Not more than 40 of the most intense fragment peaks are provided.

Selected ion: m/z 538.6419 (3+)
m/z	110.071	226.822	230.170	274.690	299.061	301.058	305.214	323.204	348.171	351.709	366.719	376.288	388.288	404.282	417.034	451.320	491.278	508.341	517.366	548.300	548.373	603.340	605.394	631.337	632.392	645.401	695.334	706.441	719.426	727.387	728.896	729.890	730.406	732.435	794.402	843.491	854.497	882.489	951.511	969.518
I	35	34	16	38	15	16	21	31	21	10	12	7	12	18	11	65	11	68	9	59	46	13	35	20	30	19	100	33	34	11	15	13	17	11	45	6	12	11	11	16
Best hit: (tmtpro)-VLDSYSHGK(tmtpro)
Estimated confidence: 99%
PTMs: a TMTpro tag on the N-terminus and a TMTpro tag on K9; Molecular formula: C60[13C]14H118N14[15N]4O21; Share of listed intensity explained: 41%; Bonds covered: 8 of 8; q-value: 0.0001; Source protein: S-adenosylmethionine decarboxylase proenzyme (speE, Q6MHD4); Location: 177-185; Species: Bdellovibrio bacteriovorus; Order not shown by the fragments: none
What each peak is: 110.071 = H immonium | 305.214 = cleaved tag | 323.204 = y3²⁺ | 366.719 = y4²⁺ | 376.288 = a1 | 404.282 = b1 | 451.320 = y1 | 508.341 = y2 | 517.366 = b2 | 632.392 = b3 | 645.401 = y3 | 719.426 = b4 | 732.435 = y4 | 854.497 = a5 | 882.489 = b5 | 951.511 = b6-H2O | 969.518 = b6
Further peaks fit a co-eluting peptide: (tmtpro)-GEGM(ox)VLTGPK(tmtpro), 3+, precursor 538.31. Ions: 491.278 = b2 | 548.300 = b3 | 548.373 = y2 | 605.394 = y3 | 695.334 = b4 | 706.441 = y4 | 794.402 = b5

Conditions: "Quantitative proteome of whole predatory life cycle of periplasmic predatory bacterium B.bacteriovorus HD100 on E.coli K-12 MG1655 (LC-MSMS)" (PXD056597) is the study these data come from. The sample material stems from Bdellovibrio bacteriovorus HD100. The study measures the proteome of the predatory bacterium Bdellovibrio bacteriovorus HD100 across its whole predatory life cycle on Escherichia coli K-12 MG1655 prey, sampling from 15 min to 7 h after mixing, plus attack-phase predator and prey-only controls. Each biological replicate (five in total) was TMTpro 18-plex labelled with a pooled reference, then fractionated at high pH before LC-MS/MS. Conditions of this sample: strain: HD100 and K-12 MG1655; material: cell pellet; genotype: wild type; medium: Ca/HEPES buffer. Digestion of the proteins employed trypsin. Spectra from Orbitrap Fusion Lumos.